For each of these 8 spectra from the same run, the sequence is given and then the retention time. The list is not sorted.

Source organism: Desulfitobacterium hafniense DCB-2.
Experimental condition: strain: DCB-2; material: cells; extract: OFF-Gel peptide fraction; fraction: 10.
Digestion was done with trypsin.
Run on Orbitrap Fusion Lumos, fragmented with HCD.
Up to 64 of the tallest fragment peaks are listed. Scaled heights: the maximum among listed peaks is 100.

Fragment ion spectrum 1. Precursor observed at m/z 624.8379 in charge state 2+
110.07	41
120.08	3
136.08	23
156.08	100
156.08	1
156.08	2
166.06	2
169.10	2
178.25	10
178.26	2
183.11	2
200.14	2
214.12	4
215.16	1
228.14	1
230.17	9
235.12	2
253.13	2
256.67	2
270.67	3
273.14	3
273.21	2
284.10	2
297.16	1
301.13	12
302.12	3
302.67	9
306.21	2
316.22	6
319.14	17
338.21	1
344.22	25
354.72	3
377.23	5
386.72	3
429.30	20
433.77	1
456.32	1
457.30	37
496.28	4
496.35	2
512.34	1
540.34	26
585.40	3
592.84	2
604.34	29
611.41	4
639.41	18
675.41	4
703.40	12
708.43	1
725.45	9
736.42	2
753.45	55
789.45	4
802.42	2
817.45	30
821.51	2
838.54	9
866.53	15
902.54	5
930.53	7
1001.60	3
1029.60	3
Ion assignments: 110.07 imm. H, 136.08 imm. Y, 156.08 y1, 200.14 int NI-CO, 214.12 int VN, 228.14 int NI, 230.17 intact tag, 301.13 y2-H2O, 316.22 a1, 319.14 y2, 344.22 b1, 429.30 a2, 457.30 b2, 540.34 b3-CH4SO, 592.84 prec-CH4SO^2+, 604.34 b3, 639.41 b4-CH4SO, 675.41 a4, 703.40 b4, 753.45 b5-CH4SO, 789.45 a5, 817.45 b5, 866.53 b6-CH4SO, 902.54 a6, 930.53 b6, 1029.60 b7-CH4SO
Sequence: (tmt)-NIM(ox)VNIYH
Match confidence: high
Could also be: n/a
Eluted at 79.0 min

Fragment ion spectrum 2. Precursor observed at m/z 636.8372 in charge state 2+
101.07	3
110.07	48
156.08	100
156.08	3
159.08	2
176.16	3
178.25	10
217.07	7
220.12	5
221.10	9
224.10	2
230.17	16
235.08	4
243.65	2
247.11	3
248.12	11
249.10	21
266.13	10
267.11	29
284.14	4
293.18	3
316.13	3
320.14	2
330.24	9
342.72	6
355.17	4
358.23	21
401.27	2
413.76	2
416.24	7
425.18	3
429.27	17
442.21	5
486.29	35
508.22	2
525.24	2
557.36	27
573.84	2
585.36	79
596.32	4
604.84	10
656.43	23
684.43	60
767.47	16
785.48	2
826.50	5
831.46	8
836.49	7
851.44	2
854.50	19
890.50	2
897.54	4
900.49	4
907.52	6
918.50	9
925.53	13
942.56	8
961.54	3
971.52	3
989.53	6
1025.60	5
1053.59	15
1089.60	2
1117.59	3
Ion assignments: 101.07 imm. Q, 110.07 imm. H, 156.08 y1, 159.08 int SA, 217.07 int M(ox)S-H2O, 230.17 intact tag, 235.08 int M(ox)S, 247.11 int VM(ox), 266.13 y2-H2O, 267.11 y2-NH3, 284.14 y2, 330.24 a1, 355.17 y3, 358.23 b1, 401.27 a2, 425.18 y4-NH3, 429.27 b2, 442.21 y4, 486.29 b3, 525.24 y5-CH4SO, 557.36 a4, 585.36 b4, 604.84 prec-CH4SO^2+, 656.43 a5, 684.43 b5, 767.47 b6-CH4SO, 831.46 b6, 851.44 y9-CH4SO, 854.50 b7-CH4SO, 890.50 a7, 900.49 b7-H2O, 918.50 b7, 925.53 b8-CH4SO, 961.54 a8, 971.52 b8-H2O, 989.53 b8, 1053.59 b9-CH4SO, 1089.60 a9, 1117.59 b9
Sequence: (tmt)-QAGVVM(ox)SAQH
Match confidence: high
Could also be: n/a
Eluted at 48.0 min

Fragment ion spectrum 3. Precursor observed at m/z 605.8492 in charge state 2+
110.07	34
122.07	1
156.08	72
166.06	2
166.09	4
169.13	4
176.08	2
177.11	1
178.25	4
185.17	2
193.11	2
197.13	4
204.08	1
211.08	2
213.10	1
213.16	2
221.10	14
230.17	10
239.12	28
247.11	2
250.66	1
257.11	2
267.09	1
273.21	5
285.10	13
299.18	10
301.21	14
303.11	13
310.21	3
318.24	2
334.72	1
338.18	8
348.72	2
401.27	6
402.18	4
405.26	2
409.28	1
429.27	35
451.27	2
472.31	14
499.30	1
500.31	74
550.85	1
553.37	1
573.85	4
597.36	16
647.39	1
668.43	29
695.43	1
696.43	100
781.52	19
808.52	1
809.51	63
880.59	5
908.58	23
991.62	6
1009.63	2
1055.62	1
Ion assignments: 110.07 imm. H, 156.08 y1, 169.13 int PV-CO, 185.17 int VI-CO, 197.13 int PV, 213.16 int VI, 230.17 intact tag, 239.12 y2-CH4SO, 247.11 int VM(ox), 273.21 a1, 285.10 y2-H2O, 301.21 b1, 303.11 y2, 310.21 int PVI, 338.18 y3-CH4SO, 401.27 a2, 402.18 y3, 409.28 int PVIV, 429.27 b2, 451.27 y4-CH4SO, 472.31 a3, 500.31 b3, 573.85 prec-CH4SO^2+, 597.36 b4, 647.39 y6-CH4SO, 668.43 a5, 696.43 b5, 781.52 a6, 809.51 b6, 880.59 a7, 908.58 b7, 991.62 b8-CH4SO, 1055.62 b8
Sequence: (tmt)-AQAPVIVM(ox)H
Match confidence: high
Could also be: n/a
Eluted at 66.4 min

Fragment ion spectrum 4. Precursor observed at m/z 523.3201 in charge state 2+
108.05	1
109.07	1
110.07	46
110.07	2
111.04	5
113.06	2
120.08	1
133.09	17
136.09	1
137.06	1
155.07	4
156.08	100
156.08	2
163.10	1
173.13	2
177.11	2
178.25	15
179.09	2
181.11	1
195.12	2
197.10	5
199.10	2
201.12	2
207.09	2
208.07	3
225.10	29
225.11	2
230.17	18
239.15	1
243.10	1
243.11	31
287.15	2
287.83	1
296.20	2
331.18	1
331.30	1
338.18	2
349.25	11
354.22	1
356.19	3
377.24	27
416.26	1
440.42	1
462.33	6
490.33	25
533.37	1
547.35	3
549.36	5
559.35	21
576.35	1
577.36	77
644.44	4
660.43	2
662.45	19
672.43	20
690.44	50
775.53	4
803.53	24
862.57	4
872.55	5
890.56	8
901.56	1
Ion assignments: 110.07 imm. H, 120.08 imm. F, 156.08 y1, 173.13 int IS-CO, 201.12 int IS, 225.10 y2-H2O, 230.17 intact tag, 243.11 y2, 338.18 y3-H2O, 349.25 a1, 356.19 y3, 377.24 b1, 462.33 a2, 490.33 b2, 549.36 a3, 559.35 b3-H2O, 577.36 b3, 662.45 a4, 672.43 b4-H2O, 690.44 b4, 775.53 a5, 803.53 b5, 862.57 a6, 872.55 b6-H2O, 890.56 b6
Sequence: (tmt)-FISLLSH
Match confidence: high
Could also be: n/a
Eluted at 104.4 min

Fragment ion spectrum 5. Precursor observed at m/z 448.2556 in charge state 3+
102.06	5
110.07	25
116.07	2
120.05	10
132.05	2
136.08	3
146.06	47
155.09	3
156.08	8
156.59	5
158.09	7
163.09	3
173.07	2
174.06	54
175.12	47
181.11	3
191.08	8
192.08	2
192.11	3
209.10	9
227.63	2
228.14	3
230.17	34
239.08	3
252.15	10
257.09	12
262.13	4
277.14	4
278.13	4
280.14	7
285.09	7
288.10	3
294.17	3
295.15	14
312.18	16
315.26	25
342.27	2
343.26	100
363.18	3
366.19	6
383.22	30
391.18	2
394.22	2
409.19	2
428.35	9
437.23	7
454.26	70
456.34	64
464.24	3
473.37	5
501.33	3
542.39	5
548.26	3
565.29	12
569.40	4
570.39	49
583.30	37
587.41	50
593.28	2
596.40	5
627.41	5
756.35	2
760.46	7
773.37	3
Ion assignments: 102.06 imm. E, 110.07 imm. H, 156.59 y2^2+, 158.09 y1-NH3, 175.12 y1, 181.11 int AH-CO, 192.11 y3^2+, 209.10 int AH, 227.63 y4^2+, 228.14 int LN, 230.17 intact tag, 280.14 int AAH, 294.17 y2-H2O, 295.15 y2-NH3, 312.18 y2, 315.26 a1, 343.26 b1, 366.19 y3-NH3, 383.22 y3, 409.19 int EAAH, 428.35 a2, 437.23 y4-NH3, 454.26 y4, 456.34 b2, 542.39 a3, 565.29 y5-H2O, 570.39 b3, 583.30 y5, 756.35 y6-NH3, 760.46 b4, 773.37 y6
Sequence: (tmt)-LLNW(kyn)EAAHR
Match confidence: fairly high
Could also be: n/a
Eluted at 77.6 min

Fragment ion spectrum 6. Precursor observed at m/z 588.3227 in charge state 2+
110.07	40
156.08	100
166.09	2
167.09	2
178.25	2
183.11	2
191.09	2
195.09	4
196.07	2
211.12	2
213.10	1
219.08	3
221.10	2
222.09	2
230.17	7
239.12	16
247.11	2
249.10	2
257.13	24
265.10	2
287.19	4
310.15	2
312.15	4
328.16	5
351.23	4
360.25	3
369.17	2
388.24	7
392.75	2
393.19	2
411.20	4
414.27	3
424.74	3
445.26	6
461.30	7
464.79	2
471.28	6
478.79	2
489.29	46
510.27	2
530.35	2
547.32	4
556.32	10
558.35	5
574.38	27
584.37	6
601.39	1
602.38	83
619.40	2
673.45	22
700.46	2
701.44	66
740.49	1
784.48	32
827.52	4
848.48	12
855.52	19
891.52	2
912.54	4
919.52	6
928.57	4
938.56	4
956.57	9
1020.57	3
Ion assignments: 110.07 imm. H, 156.08 y1, 191.09 int M(ox)A-CO, 219.08 int M(ox)A, 230.17 intact tag, 239.12 y2-H2O, 247.11 int VM(ox), 257.13 y2, 287.19 b1, 310.15 y3-H2O, 328.16 y3, 360.25 a2, 388.24 b2, 411.20 y4-CH4SO, 461.30 a3, 471.28 b3-H2O, 489.29 b3, 510.27 y5-CH4SO, 556.32 prec-CH4SO^2+, 574.38 a4, 584.37 b4-H2O, 602.38 b4, 673.45 a5, 701.44 b5, 784.48 b6-CH4SO, 848.48 b6, 855.52 b7-CH4SO, 891.52 a7, 919.52 b7, 956.57 b8-CH4SO, 1020.57 b8
Sequence: (tmt)-GTTIVM(ox)ATH
Match confidence: high
Could also be: n/a
Eluted at 58.9 min

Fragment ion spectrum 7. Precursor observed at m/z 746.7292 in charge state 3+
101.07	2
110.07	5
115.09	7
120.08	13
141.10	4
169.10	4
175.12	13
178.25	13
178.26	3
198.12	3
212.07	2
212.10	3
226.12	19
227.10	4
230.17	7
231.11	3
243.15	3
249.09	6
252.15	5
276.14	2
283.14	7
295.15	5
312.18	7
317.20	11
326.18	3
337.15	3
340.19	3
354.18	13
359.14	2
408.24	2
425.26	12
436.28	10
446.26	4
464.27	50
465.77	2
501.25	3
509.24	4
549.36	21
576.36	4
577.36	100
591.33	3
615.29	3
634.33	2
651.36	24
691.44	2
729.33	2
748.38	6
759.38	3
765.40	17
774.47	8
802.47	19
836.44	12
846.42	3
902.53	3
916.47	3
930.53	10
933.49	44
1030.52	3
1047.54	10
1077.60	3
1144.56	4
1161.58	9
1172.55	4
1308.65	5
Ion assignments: 101.07 imm. Q, 110.07 imm. H, 120.08 imm. F, 141.10 int PA-CO, 169.10 int PA, 175.12 y1, 198.12 int PQ-CO, 212.10 int NP, 226.12 int PQ, 227.10 int PE, 230.17 intact tag, 276.14 int QF, 283.14 int NPA, 295.15 y2-NH3, 312.18 y2, 317.20 b1, 326.18 y5^2+, 340.19 int PEI, 354.18 int PQQ, 408.24 y3-NH3, 425.26 y3, 436.28 a2, 446.26 b2-H2O, 464.27 b2, 501.25 int PQQF, 509.24 int PANPE, 549.36 a3, 577.36 b3, 615.29 int PQQFN, 634.33 y5-NH3, 651.36 y5, 729.33 int PQQFNN, 748.38 y6-NH3, 765.40 y6, 774.47 a5, 802.47 b5, 836.44 y7, 902.53 a6, 916.47 y8-NH3, 930.53 b6, 933.49 y8, 1030.52 y9-NH3, 1047.54 y9, 1077.60 b7, 1144.56 y10-NH3, 1161.58 y10, 1308.65 y11
Sequence: (tmt)-SFIPQQFNNPANPEIHR
Match confidence: high
Could also be: n/a
Eluted at 85.5 min

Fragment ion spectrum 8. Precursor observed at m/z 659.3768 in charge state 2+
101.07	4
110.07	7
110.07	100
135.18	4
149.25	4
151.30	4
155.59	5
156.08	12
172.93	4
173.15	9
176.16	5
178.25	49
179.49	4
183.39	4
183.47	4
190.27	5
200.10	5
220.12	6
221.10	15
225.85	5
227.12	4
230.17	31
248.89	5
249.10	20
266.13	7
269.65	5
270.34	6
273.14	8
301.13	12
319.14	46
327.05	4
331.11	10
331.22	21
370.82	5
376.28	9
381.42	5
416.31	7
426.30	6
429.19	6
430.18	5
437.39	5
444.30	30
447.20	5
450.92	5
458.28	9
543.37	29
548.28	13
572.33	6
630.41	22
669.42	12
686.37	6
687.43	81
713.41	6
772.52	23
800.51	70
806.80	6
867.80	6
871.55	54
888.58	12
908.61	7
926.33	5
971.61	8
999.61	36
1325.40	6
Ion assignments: 101.07 imm. Q, 110.07 imm. H, 200.10 int AQ, 230.17 intact tag, 266.13 int QH, 301.13 y2-H2O, 319.14 y2, 331.22 b1, 416.31 a2, 426.30 b2-H2O, 429.19 y3-H2O, 430.18 y3-NH3, 444.30 b2, 447.20 y3, 543.37 b3, 630.41 b4, 669.42 b5-H2O, 687.43 b5, 772.52 a6, 800.51 b6, 871.55 b7, 971.61 a8, 999.61 b8
Sequence: (tmt)-TIVSGIAQHY
Match confidence: high
Could also be: n/a
Eluted at 82.0 min